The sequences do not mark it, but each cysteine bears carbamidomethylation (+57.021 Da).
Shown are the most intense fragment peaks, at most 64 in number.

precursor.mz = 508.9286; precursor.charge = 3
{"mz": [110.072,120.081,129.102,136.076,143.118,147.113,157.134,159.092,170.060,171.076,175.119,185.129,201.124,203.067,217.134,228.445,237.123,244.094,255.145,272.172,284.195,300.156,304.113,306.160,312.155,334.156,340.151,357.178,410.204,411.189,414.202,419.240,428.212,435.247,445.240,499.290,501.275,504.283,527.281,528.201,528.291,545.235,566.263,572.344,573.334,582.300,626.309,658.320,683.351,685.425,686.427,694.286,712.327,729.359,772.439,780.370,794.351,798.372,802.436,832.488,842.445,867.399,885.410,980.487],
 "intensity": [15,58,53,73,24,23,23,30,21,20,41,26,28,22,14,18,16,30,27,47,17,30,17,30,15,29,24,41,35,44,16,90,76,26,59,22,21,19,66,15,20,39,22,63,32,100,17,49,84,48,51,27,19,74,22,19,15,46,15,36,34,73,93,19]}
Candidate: QDIAVISDTYFPR (confident)
Modifications: none | Calculated monoisotopic mass: 1523.7620 Da | Precursor error: +1.3 ppm | Explained intensity: 55% | Bond coverage: 11 of 12 | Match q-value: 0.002 | Organism: Rattus norvegicus | Observed mass: 1523.764 Da
Fragment ions: y1 at 175.119 | y2 at 272.172 | y3 at 419.240 | y4 at 582.300 | y5 at 683.351 | y6 at 798.372 | y7 at 885.410 | b2 at 244.094 | b3 at 357.178 | b4 at 428.212 | b5 at 527.281 | y2-NH3 at 255.145 | y6-H2O at 780.370 | y7-H2O at 867.399 | y8-H2O at 980.487 | b3-NH3 at 340.151 | b4-H2O at 410.204 | b4-NH3 at 411.189 | a5 at 499.290 | internal-IA-CO at 157.134 | internal-IA at 185.129 | internal-IS at 201.124 | internal-SD at 203.067 | internal-IAV at 284.195 | internal-DIA at 300.156 | internal-SDT at 304.113 | imm. F at 120.081 | imm. Y at 136.076

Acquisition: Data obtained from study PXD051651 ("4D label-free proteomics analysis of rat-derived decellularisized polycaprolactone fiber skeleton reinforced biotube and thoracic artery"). Species sampled: Rattus norvegicus. Sample details: material: decellularized polycaprolactone fiber reinforced biotube. Peptides were produced with trypsin as the protease. Acquisition details: instrument Orbitrap Fusion, fragmentation HCD.